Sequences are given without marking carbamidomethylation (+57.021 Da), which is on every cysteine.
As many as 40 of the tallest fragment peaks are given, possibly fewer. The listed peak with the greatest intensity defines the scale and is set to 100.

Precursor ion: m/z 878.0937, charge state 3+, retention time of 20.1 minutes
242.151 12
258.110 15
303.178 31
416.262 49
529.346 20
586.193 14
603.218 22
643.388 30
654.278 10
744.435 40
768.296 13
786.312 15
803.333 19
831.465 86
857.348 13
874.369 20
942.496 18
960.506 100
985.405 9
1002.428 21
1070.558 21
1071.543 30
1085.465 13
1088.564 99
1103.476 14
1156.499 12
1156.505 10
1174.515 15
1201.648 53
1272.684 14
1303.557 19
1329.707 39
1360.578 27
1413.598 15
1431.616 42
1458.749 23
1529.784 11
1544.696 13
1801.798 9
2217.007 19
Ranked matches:
- NANDGMSIAQTAEGALQESTNILQR (0.50)
- NANDGMSLAQTAEGALQESTNILQR (0.50)
The sequence fits with Ile and with Leu.
Observed mass: 2631.259 Da
Ion assignments (first sequence): 303.178 -> y2+, 416.262 -> y3+, 529.346 -> y4+, 643.388 -> y5+, 744.435 -> y6+, 831.465 -> y7+, 960.506 -> y8+, 1088.564 -> y9+, 1201.648 -> y10+, 1272.684 -> y11+, 1329.707 -> y12+, 1458.749 -> y13+, 1529.784 -> y14+, 603.218 -> b6+, 803.333 -> b8+, 874.369 -> b9+, 1002.428 -> b10+, 1103.476 -> b11+, 1174.515 -> b12+, 1303.557 -> b13+, 1360.578 -> b14+, 1431.616 -> b15+, 1544.696 -> b16+, 1801.798 -> b18+, 2217.007 -> b22+, 942.496 -> y8-H2O+, 1070.558 -> y9-H2O+, 1071.543 -> y9-NH3+, 586.193 -> b6-NH3+, 786.312 -> b8-NH3+, 857.348 -> b9-NH3+, 985.405 -> b10-NH3+, 1085.465 -> b11-H2O+, 1156.505 -> b12-H2O+, 1413.598 -> b15-H2O+, 242.151 -> int. LQ, 258.110 -> int. QE

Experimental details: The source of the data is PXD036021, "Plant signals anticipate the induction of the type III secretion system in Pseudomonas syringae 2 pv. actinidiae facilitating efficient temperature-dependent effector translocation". The sample comes from Pseudomonas syringae. Sample details: material: culture supernatant (secretome); medium: hrp-inducing minimal medium (HIM). The peptides result from digestion with trypsin. Instrument: TripleTOF 5600.